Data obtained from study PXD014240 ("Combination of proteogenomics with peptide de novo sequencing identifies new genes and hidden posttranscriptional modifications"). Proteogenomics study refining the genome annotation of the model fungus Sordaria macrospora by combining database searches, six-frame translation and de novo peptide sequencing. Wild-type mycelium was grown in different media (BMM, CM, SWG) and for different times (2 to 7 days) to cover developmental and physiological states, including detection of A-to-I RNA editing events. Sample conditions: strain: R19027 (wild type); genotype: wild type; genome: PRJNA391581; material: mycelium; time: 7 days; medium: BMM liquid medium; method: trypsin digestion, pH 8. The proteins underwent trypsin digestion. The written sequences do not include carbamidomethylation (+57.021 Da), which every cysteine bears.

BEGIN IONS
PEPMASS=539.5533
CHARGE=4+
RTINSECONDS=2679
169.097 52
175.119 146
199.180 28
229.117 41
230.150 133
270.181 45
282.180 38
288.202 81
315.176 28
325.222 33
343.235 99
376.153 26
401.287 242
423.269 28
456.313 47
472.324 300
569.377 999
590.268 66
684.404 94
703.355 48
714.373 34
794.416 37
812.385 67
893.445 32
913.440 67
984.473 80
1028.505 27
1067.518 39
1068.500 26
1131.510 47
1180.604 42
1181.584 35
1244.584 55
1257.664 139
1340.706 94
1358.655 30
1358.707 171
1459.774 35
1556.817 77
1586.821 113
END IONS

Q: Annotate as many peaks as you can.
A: int PA at 169.10, y(1) at 175.12, int LD at 229.12, b(2) at 230.15, int PAL at 282.18, y(2) at 288.20, b(3)-H2O at 325.22, b(3) at 343.24, y(3) at 401.29, b(4) at 456.31, y(4) at 472.32, y(5) at 569.38, y(6) at 684.40, b(11) at 1257.66, b(12)-H2O at 1340.71, b(12) at 1358.71, b(14) at 1586.82

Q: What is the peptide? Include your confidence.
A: TKIIM(+15.99)ATNRPDTLDPALLR [confident]

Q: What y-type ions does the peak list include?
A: y1, y2, y3, y4, y5 and y6.

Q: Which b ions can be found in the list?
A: b2, b3, b4, b11, b12 and b14.